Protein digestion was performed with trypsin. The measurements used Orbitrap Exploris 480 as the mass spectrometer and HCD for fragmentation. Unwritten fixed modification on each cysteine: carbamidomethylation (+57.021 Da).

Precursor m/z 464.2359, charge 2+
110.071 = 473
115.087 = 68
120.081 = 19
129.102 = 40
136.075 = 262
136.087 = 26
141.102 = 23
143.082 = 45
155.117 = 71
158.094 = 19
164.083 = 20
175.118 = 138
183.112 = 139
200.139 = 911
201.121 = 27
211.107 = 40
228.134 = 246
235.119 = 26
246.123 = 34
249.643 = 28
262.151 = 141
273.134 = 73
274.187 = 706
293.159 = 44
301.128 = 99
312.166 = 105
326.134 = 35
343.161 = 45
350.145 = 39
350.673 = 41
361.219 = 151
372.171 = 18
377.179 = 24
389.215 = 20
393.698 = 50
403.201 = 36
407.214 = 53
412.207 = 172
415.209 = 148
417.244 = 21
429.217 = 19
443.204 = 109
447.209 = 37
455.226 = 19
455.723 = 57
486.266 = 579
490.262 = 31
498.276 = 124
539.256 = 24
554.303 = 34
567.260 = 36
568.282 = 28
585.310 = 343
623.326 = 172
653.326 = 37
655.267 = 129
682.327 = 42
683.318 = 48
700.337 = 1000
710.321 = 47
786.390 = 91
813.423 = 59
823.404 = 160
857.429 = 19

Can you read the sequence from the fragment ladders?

With a charge of 2+, the precursor at m/z 464.2359 amounts to 926.457 Da as a neutral molecule.

y ladder (C-terminus first), start = water + proton (19.018):
y1 175.118: +156.100 = R
y2 262.151: +87.033 = S
y3 361.219: +99.068 = V
y4 498.276: +137.057 = H
y5 585.310: +87.034 = S
y6 700.337: +115.027 = D
y7 813.423: +113.086 = L/I
Step from the final y ion to the whole peptide (MH+): 114.04 = N

b-ion ladder, read starting at the N-terminus, from a single proton (1.007):
b2 228.134: +227.127 = a gap, perhaps A + R, or L/I + N, or Q + V
b3 343.161: +115.027 = D

The peptide comes out as NLDSHVSR, calculated mass 926.457 Da. Caveat: nothing in these steps tells L from I.

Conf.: 99%
Annotation: [(700.34, "y6"), (200.14, "a2"), (110.07, "imm(H)"), (585.31, "y5"), (228.13, "b2"), (361.22, "y3"), (262.15, "y2"), (175.12, "y1"), (498.28, "y4"), (813.42, "y7"), (455.72, "precursor-NH3++"), (407.21, "y7++"), (683.32, "y6-NH3"), (343.16, "b3"), (293.16, "y5++"), (682.33, "y6-H2O"), (350.67, "y6++"), (211.11, "b2-NH3"), (326.13, "b3-NH3"), (249.64, "y4++"), (568.28, "y5-NH3"), (377.18, "b7++"), (455.23, "precursor-H2O++"), (158.09, "y1-NH3")]